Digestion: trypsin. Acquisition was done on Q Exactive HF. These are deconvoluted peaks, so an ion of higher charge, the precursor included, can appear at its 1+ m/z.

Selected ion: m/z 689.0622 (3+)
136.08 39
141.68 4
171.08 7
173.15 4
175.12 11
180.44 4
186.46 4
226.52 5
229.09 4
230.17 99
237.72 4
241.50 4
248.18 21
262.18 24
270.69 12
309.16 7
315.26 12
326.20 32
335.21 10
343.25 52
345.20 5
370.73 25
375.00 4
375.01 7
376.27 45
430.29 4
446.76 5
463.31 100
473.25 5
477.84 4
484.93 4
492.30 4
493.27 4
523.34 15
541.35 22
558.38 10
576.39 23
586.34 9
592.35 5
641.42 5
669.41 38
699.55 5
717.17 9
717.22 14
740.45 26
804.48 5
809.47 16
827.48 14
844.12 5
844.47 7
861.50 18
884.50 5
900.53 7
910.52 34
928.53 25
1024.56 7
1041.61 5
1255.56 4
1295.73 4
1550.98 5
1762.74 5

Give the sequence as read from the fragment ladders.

For precursor m/z 689.0622 and charge 3+: neutral mass 2064.165 Da.

y series (read from the C-terminus; start 19.018, water plus a proton):
y1 376.27: +357.25 = K(+229.16)
y2 463.31: +87.04 = S
y3 576.39: +113.08 = L/I
y5 804.48: +228.09 = a gap consistent with M + P, or N + N
y6 861.50: +57.02 = G
y7 1024.56: +163.06 = Y
The gap from the last y ion to the whole peptide (MH+) is 1040.61, which corresponds to a gap, not read here

b ladder, read from the N-terminal end, beginning with a proton (1.007):
b1 343.25: +342.24 = L/I with the terminal +229.16
b3 541.35: +198.10 = a gap consistent with P + T
b4 669.41: +128.06 = Q
b5 740.45: +71.04 = A
b6 827.48: +87.03 = S
b7 928.53: +101.05 = T
b8 1041.61: +113.08 = L/I

Partial sequence: [TMT6plex]-L[198.10 Da]QASTLYG[228.09 Da]LSK[TMT6plex]. L = Leu or Ile.

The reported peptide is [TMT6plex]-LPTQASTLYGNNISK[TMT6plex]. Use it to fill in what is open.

Gap 198.10 -> PT (198.100)
Gap 228.09 -> NN (228.086)
Calculated mass 2064.162 Da; observed 2064.165 Da.

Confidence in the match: 99%
Ions assigned: Imm-Y (136.08), internal-NN (229.09), whole tag (230.17), a1 (315.26), b1 (343.25), y1 (376.27), y2 (463.31), b3-H2O (523.34), b3 (541.35), y3-H2O (558.38), y3 (576.39), a4 (641.42), b4 (669.41), b5 (740.45), y5 (804.48), b6-H2O (809.47), b6 (827.48), y6-NH3 (844.47), y6 (861.50), a7 (900.53), b7-H2O (910.52), b7 (928.53), y7 (1024.56), b8 (1041.61)